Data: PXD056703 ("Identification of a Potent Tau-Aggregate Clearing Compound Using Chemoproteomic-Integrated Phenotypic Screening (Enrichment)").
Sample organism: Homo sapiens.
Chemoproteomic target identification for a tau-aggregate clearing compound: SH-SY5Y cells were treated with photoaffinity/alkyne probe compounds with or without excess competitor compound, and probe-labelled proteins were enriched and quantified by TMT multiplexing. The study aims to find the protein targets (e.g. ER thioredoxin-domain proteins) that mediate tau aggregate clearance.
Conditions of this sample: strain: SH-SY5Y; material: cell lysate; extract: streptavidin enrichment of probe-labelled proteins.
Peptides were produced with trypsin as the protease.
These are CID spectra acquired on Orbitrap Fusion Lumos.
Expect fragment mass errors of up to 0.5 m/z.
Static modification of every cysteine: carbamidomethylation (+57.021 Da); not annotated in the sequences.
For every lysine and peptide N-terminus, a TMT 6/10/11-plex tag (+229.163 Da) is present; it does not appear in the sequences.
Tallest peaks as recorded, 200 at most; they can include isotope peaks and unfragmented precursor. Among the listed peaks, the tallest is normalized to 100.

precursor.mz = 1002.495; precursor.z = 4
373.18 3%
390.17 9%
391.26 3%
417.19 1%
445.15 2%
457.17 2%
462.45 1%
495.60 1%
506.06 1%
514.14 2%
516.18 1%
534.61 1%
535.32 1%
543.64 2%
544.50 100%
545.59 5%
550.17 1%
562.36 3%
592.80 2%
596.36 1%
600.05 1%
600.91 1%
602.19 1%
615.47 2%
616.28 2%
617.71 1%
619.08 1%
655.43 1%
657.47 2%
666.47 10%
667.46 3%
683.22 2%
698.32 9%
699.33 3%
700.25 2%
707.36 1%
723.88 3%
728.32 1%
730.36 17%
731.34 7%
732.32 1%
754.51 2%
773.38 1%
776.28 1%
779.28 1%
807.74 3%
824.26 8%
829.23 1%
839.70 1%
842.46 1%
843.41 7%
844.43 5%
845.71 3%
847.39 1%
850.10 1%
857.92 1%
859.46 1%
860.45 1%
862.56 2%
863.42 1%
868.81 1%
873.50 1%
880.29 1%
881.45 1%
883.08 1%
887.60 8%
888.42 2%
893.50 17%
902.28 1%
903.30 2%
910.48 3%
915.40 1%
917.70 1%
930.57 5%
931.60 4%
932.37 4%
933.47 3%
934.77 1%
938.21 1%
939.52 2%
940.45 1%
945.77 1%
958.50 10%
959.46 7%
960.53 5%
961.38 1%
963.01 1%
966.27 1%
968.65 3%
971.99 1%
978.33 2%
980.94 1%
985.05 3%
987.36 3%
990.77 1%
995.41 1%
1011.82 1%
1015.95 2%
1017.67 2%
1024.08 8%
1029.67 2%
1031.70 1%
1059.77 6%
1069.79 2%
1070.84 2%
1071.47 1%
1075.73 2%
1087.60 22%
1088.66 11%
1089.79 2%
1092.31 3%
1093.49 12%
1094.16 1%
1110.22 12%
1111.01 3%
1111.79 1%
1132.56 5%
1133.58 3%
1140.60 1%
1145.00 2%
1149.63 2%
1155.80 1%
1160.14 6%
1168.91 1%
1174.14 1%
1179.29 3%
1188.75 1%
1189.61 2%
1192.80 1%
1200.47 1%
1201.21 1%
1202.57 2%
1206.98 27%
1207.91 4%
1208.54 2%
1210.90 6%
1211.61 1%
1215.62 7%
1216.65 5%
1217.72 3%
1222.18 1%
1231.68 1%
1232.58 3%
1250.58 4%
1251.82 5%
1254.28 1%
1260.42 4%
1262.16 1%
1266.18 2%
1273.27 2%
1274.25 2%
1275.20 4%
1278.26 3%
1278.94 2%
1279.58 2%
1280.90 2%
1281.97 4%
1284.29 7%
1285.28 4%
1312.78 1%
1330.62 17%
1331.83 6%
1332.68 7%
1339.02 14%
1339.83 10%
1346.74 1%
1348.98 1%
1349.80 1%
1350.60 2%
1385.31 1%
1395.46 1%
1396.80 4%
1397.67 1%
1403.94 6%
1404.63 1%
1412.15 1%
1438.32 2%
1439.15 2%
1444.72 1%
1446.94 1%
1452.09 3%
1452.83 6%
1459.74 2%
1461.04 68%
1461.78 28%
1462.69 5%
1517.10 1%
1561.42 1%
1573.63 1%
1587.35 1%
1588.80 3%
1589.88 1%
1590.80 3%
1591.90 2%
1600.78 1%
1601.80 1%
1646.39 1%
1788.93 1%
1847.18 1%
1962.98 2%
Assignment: GGTVADLDEQDEETVTAGGKEDEDPAKGDQSR
Match confidence: 0.99
Other candidates: none found
Modifications: only the fixed ones; Molecular formula: C156[13C]12H271N42[15N]3O67; Share of listed intensity explained: 39%; Bond coverage: 16 of 31; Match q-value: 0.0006; From protein: SWI/SNF complex subunit SMARCC1 (SMARCC1, Q92922); Residues: 402-433; Species: Homo sapiens; Neutral mass: 4005.951 Da
Matched peaks: 1461.04 is y23 2+ or b24 2+, 1206.98 is b29 3+, 1087.60 is y8, 1330.62 is b11, 893.50 is y21 3+, 730.36 is b6, 1339.02 is y21 2+ or b22 2+, 1110.22 is y17 2+, 1093.49 is y26 3+, 1088.66 is y8 isotope, 958.50 is b8, 666.47 is y10 2+, 390.17 is y3, 1024.08 is y15 2+, 731.34 is b6 isotope, 843.41 is b7, 959.46 is b8 isotope, 1215.62 is b10, 1059.77 is y16 2+, 1396.80 is y22 2+, 562.36 is y5, 723.88 is y11 2+, 1588.80 is b13, 391.26 is y3 isotope, 373.18 is y3-NH3, 1459.74 is b12, 615.47 is b5, 1589.88 is b13 isotope